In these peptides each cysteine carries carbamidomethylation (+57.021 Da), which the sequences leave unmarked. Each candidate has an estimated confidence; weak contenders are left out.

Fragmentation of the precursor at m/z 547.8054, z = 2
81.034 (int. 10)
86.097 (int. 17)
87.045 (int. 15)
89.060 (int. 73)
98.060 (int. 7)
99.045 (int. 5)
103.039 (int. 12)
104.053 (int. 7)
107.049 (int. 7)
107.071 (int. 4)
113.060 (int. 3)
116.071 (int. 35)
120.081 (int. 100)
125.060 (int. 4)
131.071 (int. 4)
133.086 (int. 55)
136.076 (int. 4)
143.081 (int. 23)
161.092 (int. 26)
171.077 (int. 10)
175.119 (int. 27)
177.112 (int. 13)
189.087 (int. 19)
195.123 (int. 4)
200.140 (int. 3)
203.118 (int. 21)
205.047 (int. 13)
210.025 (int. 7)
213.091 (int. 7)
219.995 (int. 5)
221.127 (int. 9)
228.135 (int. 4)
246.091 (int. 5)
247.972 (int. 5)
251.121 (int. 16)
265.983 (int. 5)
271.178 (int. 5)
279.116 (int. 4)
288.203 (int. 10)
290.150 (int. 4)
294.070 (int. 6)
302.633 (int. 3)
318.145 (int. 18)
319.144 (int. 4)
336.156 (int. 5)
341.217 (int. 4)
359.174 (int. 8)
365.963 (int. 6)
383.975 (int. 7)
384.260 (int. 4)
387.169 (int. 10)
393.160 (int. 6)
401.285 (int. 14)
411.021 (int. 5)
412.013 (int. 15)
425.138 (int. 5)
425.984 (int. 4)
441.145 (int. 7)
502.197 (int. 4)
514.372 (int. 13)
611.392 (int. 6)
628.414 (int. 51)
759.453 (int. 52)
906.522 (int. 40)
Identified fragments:
| m/z | ion |
|---|---|
| 175.12 | y1+ |
| 288.20 | y2+ |
| 401.29 | y3+ |
| 514.37 | y4+ |
| 628.41 | y5+ |
| 759.45 | y6+ |
| 906.52 | y7+ |
| 189.09 | b2+ |
| 336.16 | b3+ |
| 271.18 | y2-NH3+ |
| 384.26 | y3-NH3+ |
| 611.39 | y5-NH3+ |
| 171.08 | b2-H2O+ |
| 318.15 | b3-H2O+ |
| 161.09 | a2+ |
| 200.14 | internal NL-CO |
| 228.14 | internal NL |
| 246.09 | internal MN |
| 251.12 | internal FM-CO |
| 279.12 | internal FM |
| 341.22 | internal NLL |
| 359.17 | internal MNL |
| 393.16 | internal FMN |
| 86.10 | immonium L/I |
| 104.05 | immonium M |
| 120.08 | immonium F |
Sequence: STFMNLLLR, very high
Molecular formula: C49H83N13O13S
Theoretical neutral mass: 1093.5954 Da
Mass error: +0.8 ppm
Intensity explained: 52%
Protein: Multidrug resistance protein 1 (PF3D7_0523000, Q7K6A5)
Position in protein: 1168-1176
Protein's organism: Plasmodium falciparum
Measured neutral mass: 1093.596 Da
Order not shown by the fragments: S1-T2

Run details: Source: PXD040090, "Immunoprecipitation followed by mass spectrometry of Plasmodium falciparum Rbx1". This one is from Plasmodium falciparum 3D7. Sample details: treatment: Myc-Trap immunoprecipitation; extract: anti-Myc immunoprecipitate eluate. Proteins were proteolysed with trypsin. Instrument and fragmentation method: Q Exactive HF, HCD.